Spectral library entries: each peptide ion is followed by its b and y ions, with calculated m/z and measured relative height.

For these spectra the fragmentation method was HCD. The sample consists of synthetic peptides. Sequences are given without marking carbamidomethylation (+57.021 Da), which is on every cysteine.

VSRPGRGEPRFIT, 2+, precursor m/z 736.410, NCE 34
633.372 ... 100 [y5+]
839.448 ... 38 [b8+]
343.209 ... 35 [b3+]
546.805 ... 20 [b10++]
676.881 ... 20 [b12++]
1129.611 ... 16 [y10+]
710.406 ... 14 [b7+]
819.436 ... 11 [y7+]
620.339 ... 11 [b11++]
565.309 ... 8 [y10++]
497.283 ... 7 [b5+]
120.066 ... 3 [y1+]

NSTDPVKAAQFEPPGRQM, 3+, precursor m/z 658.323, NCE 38
685.345 ... 100 [y6+]
588.292 ... 39 [y5+]
343.176 ... 22 [y6++]
202.082 ... 11 [b2+]
961.456 ... 9 [y8+]
1231.589 ... 7 [y11+]
294.650 ... 7 [y5++]
814.388 ... 7 [y7+]
1160.552 ... 6 [y10+]
1012.506 ... 5 [b10+]
884.447 ... 4 [b9+]
491.239 ... 4 [y4+]
1089.515 ... 4 [y9+]
680.346 ... 4 [y12++]
246.123 ... 4 [y4++]
813.410 ... 3 [b8+]
778.406 ... 3 [y14++]
150.058 ... 2 [y1+]
418.157 ... 2 [b4+]

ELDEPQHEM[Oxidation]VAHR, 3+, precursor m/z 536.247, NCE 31
560.769 ... 100 [y9++]
682.804 ... 39 [y11++]
448.214 ... 18 [y7++]
895.420 ... 9 [y7+]
625.291 ... 6 [y10++]
383.215 ... 6 [y3+]
175.119 ... 5 [y1+]
758.361 ... 5 [y6+]
629.319 ... 4 [y5+]
739.346 ... 4 [y12++]
243.134 ... 4 [b2+]
482.283 ... 3 [y4+]
312.178 ... 3 [y2+]
512.243 ... 1 [y8++]
358.161 ... 1 [b3+]

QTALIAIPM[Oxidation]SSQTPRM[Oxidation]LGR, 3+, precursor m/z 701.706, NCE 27
696.840 ... 100 [y12++]
788.900 ... 81 [y14++]
845.442 ... 43 [y15++]
753.382 ... 28 [y13++]
937.503 ... 28 [y17++]
901.984 ... 21 [y16++]
230.114 ... 14 [b2+]
414.235 ... 12 [b4+]
175.119 ... 7 [y1+]
301.151 ... 7 [b3+]
598.356 ... 5 [b6+]
527.319 ... 3 [b5+]
531.280 ... 2 [y9++]

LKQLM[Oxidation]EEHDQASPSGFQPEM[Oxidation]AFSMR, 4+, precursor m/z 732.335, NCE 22
492.717 ... 100 [y8++]
834.388 ... 85 [b15++]
984.428 ... 73 [y8+]
971.952 ... 56 [b17++]
907.923 ... 45 [b16++]
713.835 ... 19 [b12++]
805.878 ... 14 [b14++]
758.332 ... 10 [y6+]
605.617 ... 9 [b16+++]
611.297 ... 8 [y5+]
556.747 ... 6 [y9++]
393.191 ... 6 [y3+]
540.260 ... 5 [y4+]
670.319 ... 4 [b11++]
648.304 ... 4 [b17+++]
887.375 ... 3 [y7+]
513.258 ... 2 [b8++]
556.595 ... 2 [b15+++]
1025.508 ... 2 [b8+]
796.360 ... 2 [b21+++]
379.670 ... 2 [y6++]
175.119 ... 2 [y1+]
306.159 ... 2 [y2+]

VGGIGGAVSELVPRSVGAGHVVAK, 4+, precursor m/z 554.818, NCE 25
803.457 ... 100 [y16++]
803.949 ... 83 [b18++]
589.344 ... 54 [y12++]
630.690 ... 50 [y20+++]
695.420 ... 38 [y14++]
638.878 ... 34 [y13++]
759.941 ... 24 [y15++]
706.399 ... 22 [y23+++]
214.119 ... 21 [b3+]
945.531 ... 20 [y20++]
327.203 ... 18 [b4+]
852.991 ... 18 [y17++]
568.997 ... 17 [y17+++]
512.283 ... 14 [b7+]
535.974 ... 14 [y16+++]
157.097 ... 13 [b2+]
687.392 ... 10 [y22+++]
668.385 ... 10 [y21+++]
611.683 ... 9 [y19+++]
917.021 ... 7 [y19++]
738.426 ... 7 [y8+]
592.676 ... 5 [y18+++]
384.224 ... 4 [b5+]
827.426 ... 4 [b10+]
611.351 ... 4 [b8+]
940.510 ... 4 [b11+]
888.510 ... 3 [y18++]
369.716 ... 3 [y8++]
426.254 ... 3 [y13+++]
147.113 ... 2 [y1+]
610.367 ... 2 [y6+]
506.963 ... 2 [y15+++]
690.720 ... 2 [b23+++]
393.232 ... 2 [y12+++]
463.949 ... 2 [y14+++]
317.218 ... 2 [y3+]
441.246 ... 1 [b6+]
690.386 ... 1 [b15++]
218.150 ... 1 [y2+]
416.287 ... 1 [y4+]
305.687 ... 1 [y6++]
159.113 ... 1 [y3++]

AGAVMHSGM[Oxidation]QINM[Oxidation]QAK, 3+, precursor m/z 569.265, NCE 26
607.276 ... 100 [b12++]
607.287 ... 100 [y5+]
704.312 ... 81 [y12++]
817.876 ... 79 [y15++]
753.847 ... 73 [y13++]
789.365 ... 66 [y14++]
200.103 ... 31 [b3+]
129.066 ... 29 [b2+]
986.418 ... 28 [b10+]
493.713 ... 26 [b10++]
638.792 ... 26 [y11++]
858.360 ... 26 [b9+]
720.371 ... 24 [y6+]
147.113 ... 8 [y1+]
493.244 ... 7 [y4+]
429.683 ... 7 [b9++]
848.429 ... 6 [y7+]
299.171 ... 6 [b4+]
424.718 ... 5 [y7++]
346.208 ... 5 [y3+]
218.150 ... 4 [y2+]

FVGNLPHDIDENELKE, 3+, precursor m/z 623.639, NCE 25
811.886 ... 100 [y14++]
247.144 ... 18 [b2+]
669.812 ... 16 [y11++]
861.421 ... 14 [y15++]
861.428 ... 14 [b15++]
276.155 ... 5 [y2+]
726.354 ... 4 [y12++]
389.239 ... 3 [y3+]
783.376 ... 2 [y13++]
1338.617 ... 2 [y11+]
876.395 ... 2 [y7+]
621.286 ... 2 [y10++]
761.368 ... 1 [y6+]
740.839 ... 1 [b13++]
1104.505 ... 1 [y9+]
148.060 ... 1 [y1+]
989.479 ... 1 [y8+]
304.166 ... 1 [b3+]
632.325 ... 1 [y5+]
418.208 ... 1 [b4+]
531.293 ... 1 [b5+]
797.381 ... 1 [b14++]
383.206 ... 1 [b7++]
440.719 ... 1 [b8++]
676.318 ... 1 [b12++]
1241.564 ... 1 [y10+]
518.282 ... 1 [y4+]
554.775 ... 1 [b10++]
497.261 ... 1 [b9++]
1480.670 ... 1 [b13+]

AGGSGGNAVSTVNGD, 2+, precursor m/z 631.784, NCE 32
191.066 ... 100 [y2+]
134.045 ... 86 [y1+]
305.109 ... 74 [y3+]
572.242 ... 67 [b8+]
671.311 ... 55 [b9+]
273.119 ... 27 [b4+]
501.205 ... 26 [b7+]
859.390 ... 24 [b11+]
129.066 ... 12 [b2+]

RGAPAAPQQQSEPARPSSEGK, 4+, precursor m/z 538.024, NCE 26
542.601 ... 100 [y15+++]
524.294 ... 98 [b6+]
700.842 ... 25 [y13++]
453.257 ... 20 [b5+]
572.783 ... 16 [y11++]
636.813 ... 16 [y12++]
813.398 ... 16 [y15++]
464.746 ... 8 [y9++]
764.871 ... 6 [y14++]
204.134 ... 5 [y2+]
749.405 ... 5 [b8+]
439.236 ... 3 [b9++]
566.280 ... 3 [y16+++]
928.485 ... 3 [y9+]
285.167 ... 2 [b3+]
311.177 ... 2 [b7++]
375.206 ... 2 [b8++]
262.651 ... 2 [b6++]
529.267 ... 2 [y10++]
604.294 ... 1 [y6+]
877.464 ... 1 [b9+]
1144.559 ... 1 [y11+]
503.265 ... 1 [b10++]
510.250 ... 1 [y14+++]
546.781 ... 1 [b11++]
147.113 ... 1 [y1+]
1057.527 ... 1 [y10+]
424.877 ... 1 [y12+++]
191.614 ... 1 [b4++]
467.564 ... 1 [y13+++]
333.177 ... 1 [y3+]

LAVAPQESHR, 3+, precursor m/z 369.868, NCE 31
377.186 ... 100 [y6++]
753.364 ... 36 [y6+]
528.253 ... 27 [y4+]
656.311 ... 23 [y5+]
185.128 ... 18 [b2+]
412.704 ... 16 [y7++]
175.119 ... 13 [y1+]
399.210 ... 12 [y3+]
824.401 ... 9 [y7+]
328.659 ... 3 [y5++]
284.197 ... 3 [b3+]
312.178 ... 3 [y2+]
355.234 ... 2 [b4+]
462.238 ... 1 [y8++]
200.109 ... 1 [y3++]
497.757 ... 1 [y9++]
156.593 ... 1 [y2++]